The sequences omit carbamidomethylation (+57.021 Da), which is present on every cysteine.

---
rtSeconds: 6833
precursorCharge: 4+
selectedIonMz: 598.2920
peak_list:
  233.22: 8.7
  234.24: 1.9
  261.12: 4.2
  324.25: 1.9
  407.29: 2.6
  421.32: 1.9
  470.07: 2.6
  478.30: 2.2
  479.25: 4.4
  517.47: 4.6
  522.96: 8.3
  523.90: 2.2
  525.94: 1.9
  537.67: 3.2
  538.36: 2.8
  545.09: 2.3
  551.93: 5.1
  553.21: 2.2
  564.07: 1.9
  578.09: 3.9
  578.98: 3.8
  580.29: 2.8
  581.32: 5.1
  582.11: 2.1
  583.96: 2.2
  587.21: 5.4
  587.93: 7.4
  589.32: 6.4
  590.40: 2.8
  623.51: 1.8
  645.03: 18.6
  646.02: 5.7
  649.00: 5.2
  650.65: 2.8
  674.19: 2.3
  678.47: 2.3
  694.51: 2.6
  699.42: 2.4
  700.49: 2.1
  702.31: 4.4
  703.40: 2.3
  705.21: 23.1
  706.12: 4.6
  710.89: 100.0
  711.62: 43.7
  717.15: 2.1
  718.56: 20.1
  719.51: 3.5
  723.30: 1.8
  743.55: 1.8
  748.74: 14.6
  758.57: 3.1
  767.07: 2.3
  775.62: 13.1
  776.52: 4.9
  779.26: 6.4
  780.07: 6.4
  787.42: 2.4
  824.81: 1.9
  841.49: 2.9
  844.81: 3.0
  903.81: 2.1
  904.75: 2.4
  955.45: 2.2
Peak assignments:
m/z 522.96: y9²⁺
m/z 645.03: y11²⁺ +DE
m/z 718.56: y12²⁺ +F
m/z 775.62: y13²⁺ +N
m/z 710.89: y17³⁺
m/z 261.12: b2 +FI
m/z 841.49: b6
m/z 955.45: b7 +N
m/z 233.22: a2
m/z 748.74: y18³⁺ or b18³⁺
Sequence: FIWHAWNFDEPISKEDVEK (99%)
Formula: C113H156N26O32
Theoretical neutral mass: 2389.1379 Da
Error: +0.4 ppm
Share of listed intensity explained: 45%
Cleavages seen: 5 of 18
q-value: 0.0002
Precursor neutral mass: 2389.139 Da
Order taken from the database: F1-I2, W3-W6, D9-E10, P11-K19

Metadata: The origin of the sample is Magallana gigas. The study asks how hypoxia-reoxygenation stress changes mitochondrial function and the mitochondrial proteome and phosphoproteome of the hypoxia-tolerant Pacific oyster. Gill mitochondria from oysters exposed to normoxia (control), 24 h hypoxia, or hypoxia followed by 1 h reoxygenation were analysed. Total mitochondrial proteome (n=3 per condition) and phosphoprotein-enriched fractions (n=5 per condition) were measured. Sample conditions: material: gill mitochondria; extract: phosphoprotein-enriched mitochondrial proteins. Proteolytic enzyme: trypsin. Fragmentation by CID. The fragment scans are low resolution (about ±0.5 m/z).